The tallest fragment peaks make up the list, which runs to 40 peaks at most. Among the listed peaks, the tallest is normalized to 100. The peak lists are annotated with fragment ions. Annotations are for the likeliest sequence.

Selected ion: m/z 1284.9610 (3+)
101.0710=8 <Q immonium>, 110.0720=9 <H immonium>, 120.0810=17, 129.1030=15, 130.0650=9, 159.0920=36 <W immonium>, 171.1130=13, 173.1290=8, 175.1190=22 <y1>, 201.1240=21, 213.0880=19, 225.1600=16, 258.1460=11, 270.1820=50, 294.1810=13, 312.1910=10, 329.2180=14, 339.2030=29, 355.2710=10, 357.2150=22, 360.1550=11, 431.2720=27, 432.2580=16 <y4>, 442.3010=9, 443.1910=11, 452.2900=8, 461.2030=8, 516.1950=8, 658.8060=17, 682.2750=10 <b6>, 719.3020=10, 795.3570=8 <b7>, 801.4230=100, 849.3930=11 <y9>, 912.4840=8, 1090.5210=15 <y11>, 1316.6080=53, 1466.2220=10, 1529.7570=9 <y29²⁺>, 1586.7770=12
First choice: SQAEEHLQNNWTSSRPGLLLMGLAEQIAGSSDASVR, low
Precursor neutral mass: 3851.861 Da

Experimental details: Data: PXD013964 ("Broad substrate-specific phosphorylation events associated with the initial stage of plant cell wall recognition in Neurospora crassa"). Sample origin: Neurospora crassa. Sample details: strain: FGSC 2489; genotype: wild type; medium: Vogel's salts, pre-grown on 2% sucrose; treatment: D-galacturonic acid + L-rhamnose; dose: 1 mM each; time: 2 minute. Proteins were cut into peptides with trypsin. MS/MS acquired on Q Exactive.